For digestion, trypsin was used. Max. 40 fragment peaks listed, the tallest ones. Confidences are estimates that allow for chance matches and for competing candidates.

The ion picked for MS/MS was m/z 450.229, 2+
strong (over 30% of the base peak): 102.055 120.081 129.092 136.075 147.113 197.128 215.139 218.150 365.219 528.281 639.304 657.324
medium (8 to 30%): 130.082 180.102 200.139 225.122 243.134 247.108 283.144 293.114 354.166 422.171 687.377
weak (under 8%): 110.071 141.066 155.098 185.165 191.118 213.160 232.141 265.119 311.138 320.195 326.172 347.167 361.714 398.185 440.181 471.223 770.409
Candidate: ELEYFAK (high)
Elemental formula: C43H62N8O13
Calculated monoisotopic mass: 898.4436 Da
Fragment assignments:
- y2, 218.15
- y5, 657.32
- y4, 528.28
- y3, 365.22
- a1, 102.06
- y1, 147.11
- immonium Y, 136.08
- a2, 215.14
- immonium F, 120.08
- b2-H2O, 225.12
- EY internal, 293.11
- EYF-H2O internal, 422.17
- b3-H2O, 354.17
- YF-CO internal, 283.14
- y2-H2O, 200.14
- b2, 243.13
- YF internal, 311.14
- EY-CO internal, 265.12
- EYF internal, 440.18
- y6, 770.41